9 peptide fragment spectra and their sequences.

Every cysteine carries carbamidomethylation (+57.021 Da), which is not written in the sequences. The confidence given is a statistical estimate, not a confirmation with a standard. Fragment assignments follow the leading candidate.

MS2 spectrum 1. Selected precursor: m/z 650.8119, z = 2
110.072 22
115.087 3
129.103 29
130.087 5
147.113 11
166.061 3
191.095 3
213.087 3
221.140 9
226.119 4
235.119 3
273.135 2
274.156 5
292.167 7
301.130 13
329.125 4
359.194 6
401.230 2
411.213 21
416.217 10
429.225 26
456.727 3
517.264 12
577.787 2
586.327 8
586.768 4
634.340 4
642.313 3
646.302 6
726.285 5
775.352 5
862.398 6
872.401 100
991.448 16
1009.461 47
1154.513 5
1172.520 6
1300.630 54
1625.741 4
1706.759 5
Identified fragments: y1 147.113, y3 359.194, y4 416.217, y5 517.264, y6 646.302, y7 775.352, y8 872.401, y9 1009.461, y10 1172.520, y10(2+) 586.768, b2 292.167, b3 429.225, b10 1154.513, y1-H2O 129.103, y1-NH3 130.087, y9-H2O 991.448, b2-H2O 274.156, b3-H2O 411.213, a3 401.230, int(PD) 213.087, int(HP) 235.119, int(YH-CO) 273.135, int(YH) 301.130, imm(H) 110.072
Assignment: KYHPEETGPDK
Chance of being right: 99%

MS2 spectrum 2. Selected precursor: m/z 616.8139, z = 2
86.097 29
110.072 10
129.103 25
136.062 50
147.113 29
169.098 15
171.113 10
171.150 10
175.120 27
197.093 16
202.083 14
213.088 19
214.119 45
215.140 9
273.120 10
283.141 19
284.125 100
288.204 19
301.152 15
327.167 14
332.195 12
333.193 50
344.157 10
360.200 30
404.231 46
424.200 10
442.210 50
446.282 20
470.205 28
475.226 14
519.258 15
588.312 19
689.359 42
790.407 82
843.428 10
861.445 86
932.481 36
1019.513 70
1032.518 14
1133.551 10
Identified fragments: y1 175.120, y3 360.200, y4 475.226, y5 588.312, y6 689.359, y7 790.407, y8 861.445, y9 932.481, y10 1019.513, y11 1133.551, b2 214.119, b3 301.152, y8-H2O 843.428, b2-NH3 197.093, b3-H2O 283.141, b3-NH3 284.125, int(NS) 202.083, int(TL) 215.140, int(NSA) 273.120, int(NSAA) 344.157, imm(L/I) 86.097
Assignment: VNSAATTLDNAR
Chance of being right: 99%

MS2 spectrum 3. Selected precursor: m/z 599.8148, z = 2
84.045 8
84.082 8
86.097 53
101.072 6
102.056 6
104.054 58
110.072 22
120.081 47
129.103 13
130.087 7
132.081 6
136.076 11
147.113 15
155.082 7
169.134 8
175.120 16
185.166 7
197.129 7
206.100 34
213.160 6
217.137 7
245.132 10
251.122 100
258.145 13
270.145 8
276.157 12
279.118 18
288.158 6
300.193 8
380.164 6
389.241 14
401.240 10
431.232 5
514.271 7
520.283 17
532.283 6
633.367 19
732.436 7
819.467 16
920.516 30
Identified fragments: y1 147.113, y2 276.157, y3 389.241, y4 520.283, y5 633.367, y6 732.436, y7 819.467, y8 920.516, b2 279.118, b3 380.164, y1-H2O 129.103, y1-NH3 130.087, y2-H2O 258.145, a2 251.122, int(VL-CO) 185.166, int(VL) 213.160, int(LM-CO) 217.137, int(LM) 245.132, int(TSV-H2O) 270.145, int(TSV) 288.158, int(SVL) 300.193, int(TSVL) 401.240, int(SVLM) 431.232, imm(E-H2O) 84.045, imm(K-NH3) 84.082, imm(L/I) 86.097, imm(E) 102.056, imm(M) 104.054, imm(F) 120.081
Assignment: MFTSVLMIEK
Chance of being right: 99%

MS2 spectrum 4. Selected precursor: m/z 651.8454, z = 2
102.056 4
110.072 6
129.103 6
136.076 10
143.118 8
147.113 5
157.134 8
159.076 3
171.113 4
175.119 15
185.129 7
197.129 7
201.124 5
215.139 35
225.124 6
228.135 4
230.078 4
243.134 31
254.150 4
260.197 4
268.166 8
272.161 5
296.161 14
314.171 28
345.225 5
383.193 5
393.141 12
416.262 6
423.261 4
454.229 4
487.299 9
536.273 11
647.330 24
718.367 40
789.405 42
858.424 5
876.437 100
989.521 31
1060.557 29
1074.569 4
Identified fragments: y1 175.119, y3 345.225, y4 416.262, y5 487.299, y6 647.330, y7 718.367, y8 789.405, y9 876.437, y10 989.521, y11 1060.557, b2 243.134, b3 314.171, y9-H2O 858.424, b2-H2O 225.124, b3-H2O 296.161, a1 102.056, a2 215.139, int(AV-CO) 143.118, int(LA-CO) 157.134, int(SA) 159.076, int(AV) 171.113, int(LA) 185.129, int(LS) 201.124, int(ALS-H2O) 254.150, int(ALS) 272.161
Assignment: ELALSAACAAAVR
Chance of being right: 99%

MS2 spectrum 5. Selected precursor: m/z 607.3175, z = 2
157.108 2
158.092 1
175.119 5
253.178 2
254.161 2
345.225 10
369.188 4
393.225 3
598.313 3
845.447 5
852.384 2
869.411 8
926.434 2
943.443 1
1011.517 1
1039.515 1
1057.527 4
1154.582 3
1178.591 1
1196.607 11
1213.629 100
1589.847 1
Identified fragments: y1 175.119, y3 345.225, y9 845.447, y11 1057.527, b2 254.161, b3 369.188, b9 869.411, b10 926.434, b11 1039.515, y1-H2O 157.108, y1-NH3 158.092, y10-NH3 943.443, b9-NH3 852.384, a11 1011.517, parent-H2O(2+) 598.313, parent 1213.629
Assignment: RPDSGAGLDGLR
Chance of being right: 99%

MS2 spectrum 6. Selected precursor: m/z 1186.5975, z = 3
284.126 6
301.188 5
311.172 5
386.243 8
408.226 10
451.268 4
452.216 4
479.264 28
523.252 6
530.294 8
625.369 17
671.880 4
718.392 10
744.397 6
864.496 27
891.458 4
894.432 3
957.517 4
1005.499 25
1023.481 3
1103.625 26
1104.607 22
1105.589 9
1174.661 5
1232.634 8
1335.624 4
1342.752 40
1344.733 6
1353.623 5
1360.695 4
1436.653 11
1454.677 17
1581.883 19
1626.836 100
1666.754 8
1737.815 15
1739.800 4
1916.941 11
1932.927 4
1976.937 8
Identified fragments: y4 386.243, y7 625.369, y10 864.496, y13 1103.625, y14 1174.661, y16 1342.752, y16(2+) 671.880, y19 1581.883, b9 894.432, b10 1023.481, b14 1353.623, b15 1454.677, b17 1666.754, b18 1737.815, b21 1976.937, b14-H2O 1335.624, b15-H2O 1436.653, int(PDA) 284.126, int(APAA) 311.172, int(PAAPA) 408.226, int(PDAPA) 452.216, int(PAAPAA) 479.264, int(PDAPAA) 523.252
Assignment: EAGTAEVVHETGTATPDAPAAPAAPAAPAAPAAPAAPAAK
Chance of being right: 90%

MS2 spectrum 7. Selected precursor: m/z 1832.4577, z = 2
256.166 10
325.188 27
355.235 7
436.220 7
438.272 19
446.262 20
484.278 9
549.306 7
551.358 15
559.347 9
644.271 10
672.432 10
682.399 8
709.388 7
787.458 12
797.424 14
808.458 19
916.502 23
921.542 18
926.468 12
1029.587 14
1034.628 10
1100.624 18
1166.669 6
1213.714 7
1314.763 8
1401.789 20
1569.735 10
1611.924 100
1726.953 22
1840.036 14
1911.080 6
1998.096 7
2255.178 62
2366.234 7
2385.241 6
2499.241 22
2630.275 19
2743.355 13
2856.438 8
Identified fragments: y4 446.262, y5 559.347, y6 672.432, y7 787.458, y8 916.502, y9 1029.587, y10 1100.624, y11 1213.714, y12 1314.763, y13 1401.789, y15 1611.924, y16 1726.953, y17 1840.036, y18 1911.080, y19 1998.096, y21 2255.178, y23 2499.241, b3 256.166, b4 355.235, b5 484.278, b7 709.388, b8 808.458, b9 921.542, b10 1034.628, y22-H2O 2366.234, int(PQV) 325.188, int(PQVL) 438.272, int(PQVLL) 551.358, int(PCSALD) 644.271, int(PQVLLM) 682.399
Assignment: AIAVEPQVLLMDEPCSALDPISTLAIEDLIGELK
Chance of being right: 99%

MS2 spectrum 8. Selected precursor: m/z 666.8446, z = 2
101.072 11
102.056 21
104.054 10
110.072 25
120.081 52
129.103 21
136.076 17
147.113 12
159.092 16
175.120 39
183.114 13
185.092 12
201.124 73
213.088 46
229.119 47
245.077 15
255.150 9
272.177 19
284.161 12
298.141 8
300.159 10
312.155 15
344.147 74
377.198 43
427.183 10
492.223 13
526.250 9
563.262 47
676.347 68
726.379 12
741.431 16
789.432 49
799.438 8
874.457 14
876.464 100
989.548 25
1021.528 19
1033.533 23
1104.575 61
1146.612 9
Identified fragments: y1 175.120, y3 377.198, y4 492.223, y5 563.262, y6 676.347, y7 789.432, y8 876.464, y9 989.548, y10 1104.575, b2 229.119, b3 344.147, b5-H2O 526.250, a2 201.124, int(ED) 245.077, int(IAD) 300.159, imm(E) 102.056, imm(M) 104.054
Assignment: VEDLSLIADAMR
Chance of being right: 99%

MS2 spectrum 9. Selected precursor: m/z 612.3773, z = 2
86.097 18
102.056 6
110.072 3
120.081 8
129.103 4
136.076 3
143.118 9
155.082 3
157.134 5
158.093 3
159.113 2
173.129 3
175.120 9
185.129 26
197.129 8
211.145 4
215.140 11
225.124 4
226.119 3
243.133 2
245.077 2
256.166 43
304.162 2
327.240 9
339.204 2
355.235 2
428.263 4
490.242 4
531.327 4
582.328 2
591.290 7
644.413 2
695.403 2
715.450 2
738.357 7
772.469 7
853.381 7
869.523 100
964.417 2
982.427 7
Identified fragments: y1 175.120, y5 531.327, y6 644.413, y7 715.450, y8 772.469, y9 869.523, b2 185.129, b3 256.166, b4 355.235, y1-NH3 158.093, a2 157.134, a4 327.240, int(PG) 155.082, int(VP) 197.129, int(LT) 215.140, int(PGA) 226.119, int(AAVP) 339.204, imm(L/I) 86.097
Assignment: LAAVPGALTAAIR
Chance of being right: 99%

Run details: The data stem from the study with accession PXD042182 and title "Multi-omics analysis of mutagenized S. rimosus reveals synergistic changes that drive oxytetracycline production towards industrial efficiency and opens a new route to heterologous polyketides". Species sampled: Streptomyces rimosus subsp. rimosus. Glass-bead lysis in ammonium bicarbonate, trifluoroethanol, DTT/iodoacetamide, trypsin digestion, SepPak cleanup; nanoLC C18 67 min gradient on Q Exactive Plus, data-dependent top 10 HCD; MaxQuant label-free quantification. Proteins were subjected to digestion with trypsin. Fragment m/z values are singly charged equivalents where a charge could be assigned, and as recorded otherwise.